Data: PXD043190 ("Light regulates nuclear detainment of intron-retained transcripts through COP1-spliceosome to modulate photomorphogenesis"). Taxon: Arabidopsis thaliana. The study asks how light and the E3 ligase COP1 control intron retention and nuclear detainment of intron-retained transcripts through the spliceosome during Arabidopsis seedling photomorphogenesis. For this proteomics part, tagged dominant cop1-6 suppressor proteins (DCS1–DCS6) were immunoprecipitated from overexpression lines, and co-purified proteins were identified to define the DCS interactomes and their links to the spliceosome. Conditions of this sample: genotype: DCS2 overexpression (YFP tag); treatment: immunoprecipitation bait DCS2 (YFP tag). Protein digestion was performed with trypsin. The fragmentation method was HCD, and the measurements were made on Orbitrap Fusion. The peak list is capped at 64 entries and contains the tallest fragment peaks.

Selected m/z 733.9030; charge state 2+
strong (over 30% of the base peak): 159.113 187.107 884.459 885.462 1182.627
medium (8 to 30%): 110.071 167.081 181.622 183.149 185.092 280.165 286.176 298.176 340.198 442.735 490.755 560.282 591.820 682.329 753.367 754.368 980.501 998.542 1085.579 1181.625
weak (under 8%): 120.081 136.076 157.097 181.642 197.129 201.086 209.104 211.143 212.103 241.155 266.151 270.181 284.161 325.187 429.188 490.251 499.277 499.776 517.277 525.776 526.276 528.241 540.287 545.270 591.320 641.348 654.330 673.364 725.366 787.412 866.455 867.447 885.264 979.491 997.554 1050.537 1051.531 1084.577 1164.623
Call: SVVPSIPNLGYHAL - 99%
Precursor error: -1.0 ppm | Bonds covered: 9 of 13 | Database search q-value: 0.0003 | Measured neutral mass: 1465.791 Da | Peptide ends: one end was not made by the enzyme | Residues the ladder does not order: S1-V2, G10-Y11, H12-L14
Ion assignments: b2 = 187.107, y8 = 884.459, a2 = 159.113, PSI-H2O internal = 280.165, y3 = 340.198, y11 = 1181.625, b3 = 286.176, PNLGYH internal = 682.329, PSI internal = 298.176, y5 = 560.282, imm H = 110.071, y8²⁺ = 442.735, PNLGY internal = 545.270, y11²⁺ = 591.320, IPN internal = 325.187, y6 = 673.364, y10 = 1084.577, VPS-H2O internal = 266.151, VPS internal = 284.161, GYHA internal = 429.188, imm Y = 136.076, y9 = 997.554, y7 = 787.412, y9²⁺ = 499.277